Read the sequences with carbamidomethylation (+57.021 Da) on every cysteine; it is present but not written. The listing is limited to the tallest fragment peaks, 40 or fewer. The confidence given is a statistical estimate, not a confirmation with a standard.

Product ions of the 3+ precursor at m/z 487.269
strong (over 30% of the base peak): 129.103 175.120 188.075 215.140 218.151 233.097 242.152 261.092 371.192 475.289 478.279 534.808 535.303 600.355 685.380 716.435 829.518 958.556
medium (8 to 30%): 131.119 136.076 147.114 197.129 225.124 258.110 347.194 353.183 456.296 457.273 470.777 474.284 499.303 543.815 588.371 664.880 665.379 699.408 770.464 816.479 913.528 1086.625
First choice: MEIQEIQLKEAK
How sure: uncertain
Other candidates: MELQEIQLKEAK (uncertain)
Observed mass: 1458.785 Da
Fragment ions (best match):
- 129.103: y1-H2O
- 147.114: y1
- 218.151: y2
- 233.097: a2
- 242.152: int(IQ)
- 258.110: int(QE)
- 261.092: b2
- 347.194: y3
- 353.183: int(EIQ-H2O)
- 371.192: int(EIQ)
- 457.273: y4-H2O
- 470.777: y8-H2O(2+)
- 475.289: y4
- 534.808: y9-H2O(2+)
- 535.303: y9-NH3(2+)
- 543.815: y9(2+)
- 588.371: y5
- 600.355: y10(2+)
- 664.880: y11(2+)
- 665.379: y11(2+) isotope
- 699.408: y6-NH3
- 716.435: y6
- 829.518: y7
- 958.556: y8
- 1086.625: y9

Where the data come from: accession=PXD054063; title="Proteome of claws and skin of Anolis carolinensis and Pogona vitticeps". The study covers Anolis carolinensis and Pogona vitticeps. The sample: material: back skin. The enzyme used for digestion was trypsin. How were the spectra acquired? On Orbitrap Exploris 480, using HCD.